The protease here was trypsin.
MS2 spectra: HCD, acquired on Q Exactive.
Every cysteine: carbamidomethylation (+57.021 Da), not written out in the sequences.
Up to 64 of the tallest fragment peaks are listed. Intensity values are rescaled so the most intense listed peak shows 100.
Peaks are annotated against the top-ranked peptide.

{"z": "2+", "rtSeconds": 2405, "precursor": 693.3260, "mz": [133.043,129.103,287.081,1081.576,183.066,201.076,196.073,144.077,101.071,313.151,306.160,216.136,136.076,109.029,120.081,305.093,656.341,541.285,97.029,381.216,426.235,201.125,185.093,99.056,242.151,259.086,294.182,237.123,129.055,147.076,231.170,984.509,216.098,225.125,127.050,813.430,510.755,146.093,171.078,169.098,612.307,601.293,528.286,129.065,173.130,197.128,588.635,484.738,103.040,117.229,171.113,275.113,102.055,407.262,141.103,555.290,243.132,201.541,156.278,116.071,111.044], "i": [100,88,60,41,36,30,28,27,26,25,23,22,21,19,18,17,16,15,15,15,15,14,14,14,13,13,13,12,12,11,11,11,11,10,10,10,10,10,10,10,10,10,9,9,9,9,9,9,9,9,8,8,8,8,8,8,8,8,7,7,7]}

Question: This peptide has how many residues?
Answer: 12 amino acid residues.

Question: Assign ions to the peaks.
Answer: 294.182 -> y2; 381.216 -> y3; 528.286 -> y4; 656.341 -> y5; 984.509 -> y8; 1081.576 -> y9; 541.285 -> y9²⁺; 305.093 -> b3; 612.307 -> y10-H2O²⁺; 127.050 -> b2-H2O; 287.081 -> b3-H2O; 313.151 -> int PSQ; 426.235 -> int PSQI; 101.071 -> imm Q; 120.081 -> imm F; 133.043 -> imm C(cam)

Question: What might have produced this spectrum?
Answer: {"GSCPSQIQFSKF": "90%"}

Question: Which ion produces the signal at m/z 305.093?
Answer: m/z 305.093: b3, the first 3 residues (GSC), charge 1+.

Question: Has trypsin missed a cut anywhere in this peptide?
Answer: Yes, 1; the enzyme did not cut after K11.